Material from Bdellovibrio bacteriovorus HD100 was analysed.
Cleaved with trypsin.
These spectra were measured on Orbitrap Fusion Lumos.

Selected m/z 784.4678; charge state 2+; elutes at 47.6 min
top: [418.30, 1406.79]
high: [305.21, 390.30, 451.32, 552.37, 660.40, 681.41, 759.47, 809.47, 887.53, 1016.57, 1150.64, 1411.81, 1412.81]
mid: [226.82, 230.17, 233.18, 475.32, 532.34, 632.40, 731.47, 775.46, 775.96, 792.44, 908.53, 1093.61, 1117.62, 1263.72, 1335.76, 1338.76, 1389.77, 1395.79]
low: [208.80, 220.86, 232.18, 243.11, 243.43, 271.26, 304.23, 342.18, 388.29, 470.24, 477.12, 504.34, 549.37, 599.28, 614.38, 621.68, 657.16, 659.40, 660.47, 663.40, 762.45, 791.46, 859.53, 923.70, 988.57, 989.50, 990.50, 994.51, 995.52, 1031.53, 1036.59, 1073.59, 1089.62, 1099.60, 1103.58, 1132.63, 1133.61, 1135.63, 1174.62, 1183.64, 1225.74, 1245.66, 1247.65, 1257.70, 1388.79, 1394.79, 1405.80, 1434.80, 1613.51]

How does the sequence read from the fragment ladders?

Taking the precursor at m/z 784.4678 with its charge of 2+, we get a neutral mass of 1566.921 Da.

The y ladder begins at 19.018 (water plus a proton) and is read from the C-terminus:
y1 451.32: +432.30 = K(+304.21)
y2 552.37: +101.05 = T
y3 681.41: +129.04 = E
y4 809.47: +128.06 = Q
y5 908.53: +99.06 = V
y6 1036.59: +128.06 = Q
y7 1093.61: +57.02 = G
y8 1150.64: +57.03 = G
MH+ exceeds the last y ion by 417.29, corresponding to L/I with the terminal +304.21

The b series goes from the N-terminus, and its starting value is a proton (1.007):
b1 418.30: +417.29 = L/I with the terminal +304.21
b2 475.32: +57.02 = G
b3 532.34: +57.02 = G
b4 660.40: +128.06 = Q
b5 759.47: +99.07 = V
b6 887.53: +128.06 = Q
b7 1016.57: +129.04 = E
b8 1117.62: +101.05 = T
Going from the last b ion to the whole peptide (MH+ minus water): 432.30 = K(+304.21)

The assignment is [TMTpro]-IGGQVQETK[TMTpro], and calculation gives its mass as 1566.923 Da. These steps cannot tell L from I.

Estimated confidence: almost certain, 99%
Explained peaks:
451.32: y1
552.37: y2
681.41: y3
809.47: y4
908.53: y5
1036.59: y6
1093.61: y7
1150.64: y8
418.30: b1
475.32: b2
532.34: b3
660.40: b4
759.47: b5
887.53: b6
1016.57: b7
1117.62: b8
663.40: y3-H2O
791.46: y4-H2O
792.44: y4-NH3
1132.63: y8-H2O
1133.61: y8-NH3
1099.60: b8-H2O
390.30: a1
504.34: a3
632.40: a4
731.47: a5
859.53: a6
988.57: a7
1089.62: a8
775.46: precursor-H2O++
775.96: precursor-NH3++
243.11: int GGQ
342.18: int GGQV
305.21: whole tag